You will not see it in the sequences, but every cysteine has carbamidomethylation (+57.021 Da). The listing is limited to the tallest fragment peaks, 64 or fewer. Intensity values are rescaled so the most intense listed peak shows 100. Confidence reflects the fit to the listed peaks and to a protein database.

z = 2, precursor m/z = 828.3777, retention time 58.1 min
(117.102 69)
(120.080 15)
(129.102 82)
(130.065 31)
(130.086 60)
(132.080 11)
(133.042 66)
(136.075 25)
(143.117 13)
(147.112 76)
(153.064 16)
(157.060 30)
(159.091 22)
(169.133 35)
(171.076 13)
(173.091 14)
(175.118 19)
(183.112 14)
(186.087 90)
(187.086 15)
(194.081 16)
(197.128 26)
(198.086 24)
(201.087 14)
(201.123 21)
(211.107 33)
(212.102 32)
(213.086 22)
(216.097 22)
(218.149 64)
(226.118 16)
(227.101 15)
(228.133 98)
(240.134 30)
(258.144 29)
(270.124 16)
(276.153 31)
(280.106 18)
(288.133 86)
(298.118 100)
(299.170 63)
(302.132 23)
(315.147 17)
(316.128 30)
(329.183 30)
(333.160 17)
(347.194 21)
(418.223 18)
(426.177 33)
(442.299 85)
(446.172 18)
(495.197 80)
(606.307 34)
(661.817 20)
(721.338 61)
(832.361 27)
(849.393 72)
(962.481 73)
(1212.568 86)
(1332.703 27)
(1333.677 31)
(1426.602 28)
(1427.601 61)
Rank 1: EWQSYLQDSTAEAK
Estimated probability: 0.99
Mods: none
Calculated mass: 1654.7475 Da
Source protein: FAD-dependent oxidoreductase domain-containing protein 1 (PANT1444_LOCUS49, A0A7S0DV94)
Residues: 104-117
Precursor neutral mass: 1654.741 Da
Fragment annotation: 129.102 -> y1-H2O | 130.086 -> y1-NH3 | 136.075 -> Imm-Y | 147.112 -> y1 | 159.091 -> Imm-W | 173.091 -> int(TA) | 198.086 -> int(QS-H2O) | 201.087 -> int(AE) | 201.123 -> y2-NH3 | 216.097 -> int(QS) | 218.149 -> y2 | 288.133 -> a2 | 298.118 -> b2-H2O | 302.132 -> int(TAE) | 316.128 -> b2 | 329.183 -> y3-H2O | 347.194 -> y3 | 418.223 -> y4 | 426.177 -> b3-H2O | 606.307 -> y6 | 661.817 -> y12-H2O^2 | 721.338 -> y7 | 832.361 -> y8-NH3 | 849.393 -> y8 | 962.481 -> y9 | 1212.568 -> y11

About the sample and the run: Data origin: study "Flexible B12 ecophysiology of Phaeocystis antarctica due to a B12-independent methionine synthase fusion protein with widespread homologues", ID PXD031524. Sample origin: Phaeocystis antarctica. Tryptic digests of culture proteins; trap and C18 reverse-phase nano-LC (140 min gradient) on a Q Exactive Orbitrap, data-dependent top-10 MS2, label-free. Digestion of the proteins employed trypsin. Which instrument? Q Exactive.